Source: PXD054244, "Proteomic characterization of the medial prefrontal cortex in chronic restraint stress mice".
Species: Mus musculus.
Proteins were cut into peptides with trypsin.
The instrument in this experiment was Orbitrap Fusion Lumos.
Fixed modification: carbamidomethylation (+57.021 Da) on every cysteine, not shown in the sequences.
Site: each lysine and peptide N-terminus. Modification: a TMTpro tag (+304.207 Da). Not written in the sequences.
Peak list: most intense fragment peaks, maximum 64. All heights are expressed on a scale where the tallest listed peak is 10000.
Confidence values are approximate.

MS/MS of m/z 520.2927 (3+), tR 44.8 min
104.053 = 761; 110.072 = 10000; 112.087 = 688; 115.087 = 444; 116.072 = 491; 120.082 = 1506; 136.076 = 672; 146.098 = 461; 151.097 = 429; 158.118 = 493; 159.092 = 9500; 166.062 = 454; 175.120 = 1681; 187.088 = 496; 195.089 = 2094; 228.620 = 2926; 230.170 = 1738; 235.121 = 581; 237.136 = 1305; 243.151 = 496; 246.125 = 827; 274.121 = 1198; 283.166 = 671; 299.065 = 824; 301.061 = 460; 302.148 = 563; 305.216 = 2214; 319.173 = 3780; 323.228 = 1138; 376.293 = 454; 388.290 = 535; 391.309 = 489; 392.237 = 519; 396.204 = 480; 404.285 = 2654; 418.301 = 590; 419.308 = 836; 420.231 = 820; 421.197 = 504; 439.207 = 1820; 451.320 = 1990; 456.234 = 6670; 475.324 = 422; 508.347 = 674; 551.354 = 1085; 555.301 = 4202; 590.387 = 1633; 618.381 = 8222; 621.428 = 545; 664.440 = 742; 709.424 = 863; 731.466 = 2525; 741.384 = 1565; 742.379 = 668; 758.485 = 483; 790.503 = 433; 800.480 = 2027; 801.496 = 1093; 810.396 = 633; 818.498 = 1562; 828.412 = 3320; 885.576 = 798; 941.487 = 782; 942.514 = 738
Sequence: VDVLSWVHGSR
Certainty: probable
Chemical formula: C64[13C]7H112N18[15N]2O19 | Matched intensity: 72% | Bonds covered: 8 of 10 | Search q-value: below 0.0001 | Protein match: Glutathione hydrolase 7 (Ggt7, Q99JP7) | Protein positions: 629-639 | Protein's organism: Mus musculus | Neutral mass: 1557.856 Da | Order not shown by the fragments: D2-V3, G9-S10
Peak annotations:
ion	m/z
imm. H	110.07
imm. R-NH3	112.09
imm. W	159.09
y(1)	175.12
internal HG	195.09
y(4)++	228.62
internal VH	237.14
internal SW-CO	246.13
internal SW	274.12
y(3)-NH3	302.15
whole tag	305.22
y(3)	319.17
a(1)	376.29
b(1)	404.29
y(4)-NH3	439.21
y(4)	456.23
y(5)	555.30
a(3)	590.39
b(3)	618.38
b(4)	731.47
y(6)	741.38
a(5)	790.50
b(5)-H2O	800.48
b(5)	818.50
y(7)	828.41